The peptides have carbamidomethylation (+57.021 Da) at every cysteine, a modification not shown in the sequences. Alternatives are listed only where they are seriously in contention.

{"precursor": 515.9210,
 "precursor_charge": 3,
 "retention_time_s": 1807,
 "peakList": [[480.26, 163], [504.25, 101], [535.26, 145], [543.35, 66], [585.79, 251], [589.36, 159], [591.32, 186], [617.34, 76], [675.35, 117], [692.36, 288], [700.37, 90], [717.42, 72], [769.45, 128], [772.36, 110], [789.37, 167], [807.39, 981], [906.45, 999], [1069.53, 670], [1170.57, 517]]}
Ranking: {"FDITYVDTNSDKK": "99%"}
Chemical formula: C68H104N16O25
Calculated monoisotopic mass: 1544.7359 Da
Error: +3.4 ppm
Explained intensity: 82%
Cleavages seen: 6 of 12
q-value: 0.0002
What each peak is: {"591.32": "y5+", "692.36": "y6+", "807.39": "y7+", "906.45": "y8+", "1069.53": "y9+", "535.26": "y9++", "1170.57": "y10+", "585.79": "y10++", "675.35": "y6-NH3+", "789.37": "y7-H2O+"}

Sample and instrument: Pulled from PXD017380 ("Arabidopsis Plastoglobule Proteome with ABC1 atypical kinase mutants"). Sample species: Arabidopsis thaliana. Conditions of this sample: strain: Col-0; time: 2.5 weeks growth; medium: soil, 16 hour photoperiod. The protease here was trypsin. Measured on Q Exactive.